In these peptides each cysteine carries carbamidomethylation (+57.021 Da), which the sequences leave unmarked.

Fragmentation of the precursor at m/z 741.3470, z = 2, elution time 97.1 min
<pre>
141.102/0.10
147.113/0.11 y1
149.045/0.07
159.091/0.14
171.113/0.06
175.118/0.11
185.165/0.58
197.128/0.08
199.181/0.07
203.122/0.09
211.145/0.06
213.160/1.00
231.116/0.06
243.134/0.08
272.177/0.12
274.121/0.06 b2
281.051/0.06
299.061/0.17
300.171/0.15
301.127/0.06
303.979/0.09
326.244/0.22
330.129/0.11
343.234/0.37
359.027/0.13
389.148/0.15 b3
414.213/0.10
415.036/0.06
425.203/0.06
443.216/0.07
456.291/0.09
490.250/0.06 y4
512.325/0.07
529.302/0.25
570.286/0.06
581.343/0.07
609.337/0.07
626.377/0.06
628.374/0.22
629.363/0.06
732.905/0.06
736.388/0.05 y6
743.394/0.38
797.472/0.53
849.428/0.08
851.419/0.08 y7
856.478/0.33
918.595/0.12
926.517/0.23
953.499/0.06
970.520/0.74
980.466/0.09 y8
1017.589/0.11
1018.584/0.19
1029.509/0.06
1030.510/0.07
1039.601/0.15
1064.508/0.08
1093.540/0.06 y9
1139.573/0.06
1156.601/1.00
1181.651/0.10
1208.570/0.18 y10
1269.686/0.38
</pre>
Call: LCDLEDFVDDLK
Reliability: probable, 90%
Elemental formula: C64H100N14O24S
Calculated monoisotopic mass: 1480.6756 Da
Error: +2.6 ppm
Intensity explained: 8%
Backbone bonds with an ion: 7 of 11
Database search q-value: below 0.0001
Protein's organism: Bos taurus
Precursor neutral mass: 1480.679 Da
Probably co-isolated: VLIWNLDVGEPVK [z=2] - b2 213.160, b3 326.244, y3 343.234, b4 512.325, y5 529.302, y7 743.394, y8 856.478, y9 970.520, y10 1156.601, y11 1269.686

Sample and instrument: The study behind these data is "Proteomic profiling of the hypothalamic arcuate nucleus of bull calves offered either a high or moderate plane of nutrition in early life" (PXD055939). Taxon: Bos taurus. Sample details: material: hypothalamic arcuate nucleus. Proteins were digested with trypsin. Acquisition details: instrument Q Exactive HF, fragmentation HCD.